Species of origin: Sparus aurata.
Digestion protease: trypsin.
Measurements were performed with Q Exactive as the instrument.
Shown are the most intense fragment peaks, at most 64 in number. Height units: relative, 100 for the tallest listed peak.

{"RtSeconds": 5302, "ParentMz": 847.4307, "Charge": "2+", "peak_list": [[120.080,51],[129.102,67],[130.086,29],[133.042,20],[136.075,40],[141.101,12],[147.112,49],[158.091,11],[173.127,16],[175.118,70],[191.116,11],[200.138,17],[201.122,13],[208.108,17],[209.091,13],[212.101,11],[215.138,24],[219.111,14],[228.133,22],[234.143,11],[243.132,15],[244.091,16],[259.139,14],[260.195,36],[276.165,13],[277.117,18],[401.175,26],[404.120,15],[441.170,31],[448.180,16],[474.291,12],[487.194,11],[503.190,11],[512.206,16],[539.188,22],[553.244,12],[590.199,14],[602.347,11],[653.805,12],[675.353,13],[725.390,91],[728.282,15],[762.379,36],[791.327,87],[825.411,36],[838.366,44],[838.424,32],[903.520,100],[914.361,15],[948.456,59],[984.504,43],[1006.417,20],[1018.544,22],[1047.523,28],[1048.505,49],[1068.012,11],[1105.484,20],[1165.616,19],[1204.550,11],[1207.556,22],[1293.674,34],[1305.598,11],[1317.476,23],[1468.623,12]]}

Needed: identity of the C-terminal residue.
Arginine, symbol R.

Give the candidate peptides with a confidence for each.
(ac)-SDRGAFDTNVVTLTR (99%)

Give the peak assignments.
120.080: immonium F | 158.091: y1-NH3 | 173.127: internal-VT-CO | 175.118: y1 | 191.116: internal-AF-CO | 201.122: internal-VT | 215.138: internal-TL | 219.111: internal-AF | 259.139: y2-NH3 | 276.165: y2 | 401.175: b3 | 441.170: b4-NH3 | 512.206: b5-NH3 | 553.244: b10++ | 725.390: y13++ | 791.327: b7 | 838.424: parent-H2O++ | 903.520: y8 | 1006.417: b9 | 1018.544: y9 | 1105.484: b10 | 1165.616: y10 | 1204.550: b11 | 1293.674: y12 | 1305.598: b12
Likely co-fragmented peptide: QPTC(cam)C(cam)VWC(cam)QDVLK, 2+, precursor 847.38. Ions: 147.112: y1 | 260.195: y2 | 474.291: y4 | 487.194: b4 | 602.347: y5 | 762.379: y6 | 948.456: y7 | 1047.523: y8 | 1207.556: y9 | 1468.623: y11